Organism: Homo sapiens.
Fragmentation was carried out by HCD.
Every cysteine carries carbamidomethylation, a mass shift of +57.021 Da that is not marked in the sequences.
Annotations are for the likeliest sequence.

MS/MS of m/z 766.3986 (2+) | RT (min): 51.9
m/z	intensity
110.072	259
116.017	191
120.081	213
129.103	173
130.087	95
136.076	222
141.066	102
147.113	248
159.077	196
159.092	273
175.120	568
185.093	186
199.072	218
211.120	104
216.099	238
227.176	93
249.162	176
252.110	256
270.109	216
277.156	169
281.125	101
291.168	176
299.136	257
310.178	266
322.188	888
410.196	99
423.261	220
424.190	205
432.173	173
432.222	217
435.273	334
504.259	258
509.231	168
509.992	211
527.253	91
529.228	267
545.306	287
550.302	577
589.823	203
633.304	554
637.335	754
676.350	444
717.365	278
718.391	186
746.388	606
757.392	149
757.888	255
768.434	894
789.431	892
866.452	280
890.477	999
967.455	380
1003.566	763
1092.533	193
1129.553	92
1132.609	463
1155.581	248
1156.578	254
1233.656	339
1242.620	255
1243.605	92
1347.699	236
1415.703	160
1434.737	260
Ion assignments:
175.120 → y1 +R
432.222 → y3 +QE
545.306 → y4 +I
676.350 → y5 +M
789.431 → y6 +L
890.477 → y7 +T
1003.566 → y8 +L
1132.609 → y9 +E
1233.656 → y10 +T
1347.699 → y11 +N
1434.737 → y12 +S
185.093 → b2 +PS
299.136 → b3 +N
529.228 → b5 +TE
281.125 → b3-H2O
757.392 → p-H2O++
757.888 → p-NH3++
432.173 → int(SNTE)
First choice: PSNTELTLMIQER (confidence 0.99)
Modifications: none | Calculated mass: 1530.7712 Da | Precursor error: +7.5 ppm | Explained intensity: 36% | From protein: Adhesion G protein-coupled receptor E5 (ADGRE5, P48960) | Taxon: Homo sapiens | Residues whose order the peaks leave open: Q11-E12